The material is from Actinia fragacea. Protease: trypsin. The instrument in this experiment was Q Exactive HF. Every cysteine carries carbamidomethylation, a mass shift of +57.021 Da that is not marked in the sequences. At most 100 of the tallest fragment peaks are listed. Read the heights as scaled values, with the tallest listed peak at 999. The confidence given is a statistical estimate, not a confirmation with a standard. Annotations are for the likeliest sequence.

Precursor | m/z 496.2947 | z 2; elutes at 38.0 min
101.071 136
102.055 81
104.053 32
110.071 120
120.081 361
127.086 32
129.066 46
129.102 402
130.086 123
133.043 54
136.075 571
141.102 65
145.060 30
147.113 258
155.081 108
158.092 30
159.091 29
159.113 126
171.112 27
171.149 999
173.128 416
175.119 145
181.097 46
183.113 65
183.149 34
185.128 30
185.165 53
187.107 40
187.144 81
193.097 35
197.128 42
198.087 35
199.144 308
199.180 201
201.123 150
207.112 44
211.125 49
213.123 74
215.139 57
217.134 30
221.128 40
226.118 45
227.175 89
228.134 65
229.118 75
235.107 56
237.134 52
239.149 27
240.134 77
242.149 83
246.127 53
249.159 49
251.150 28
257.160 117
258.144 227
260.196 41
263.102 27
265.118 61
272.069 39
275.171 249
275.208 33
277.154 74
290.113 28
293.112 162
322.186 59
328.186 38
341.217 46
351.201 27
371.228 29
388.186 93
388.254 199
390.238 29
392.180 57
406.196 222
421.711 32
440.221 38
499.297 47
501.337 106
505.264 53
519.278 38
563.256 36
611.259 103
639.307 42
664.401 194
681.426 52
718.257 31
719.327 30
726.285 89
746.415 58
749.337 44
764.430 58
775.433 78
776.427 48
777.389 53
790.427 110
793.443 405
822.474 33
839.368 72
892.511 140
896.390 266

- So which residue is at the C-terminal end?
  Lysine (K)

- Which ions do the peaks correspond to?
  immonium Q 101.071, immonium E 102.055, y1-H2O 129.102, y1-NH3 130.086, immonium Y 136.075, y1 147.113, a2 171.149, b2 199.144, y2-H2O 257.160, y2-NH3 258.144, y2 275.171, b3 328.186, y3-NH3 371.228, internal-EYL-H2O 388.186, y3 388.254, internal-YLI 390.238, internal-VEY 392.180, internal-EYL 406.196, y4 501.337, internal-VEYL 505.264, internal-EYLI 519.278, y5 664.401, y6-H2O 775.433, y6 793.443, y7 892.511

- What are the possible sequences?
  VVEYLIQK [0.99]

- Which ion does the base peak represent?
  Ion a2 is the peak at m/z 171.149: the first 2 residues (VV), charge 1+, minus CO.

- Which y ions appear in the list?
  y1, y2, y3, y4, y5, y6 and y7.

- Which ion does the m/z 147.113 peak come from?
  Identity of m/z 147.113: y1 - the last residue (K), charge 1+.

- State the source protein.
  Ankyrin-3-like (LOC116290152, A0A6P8H994, Actinia tenebrosa), residues 286 to 293.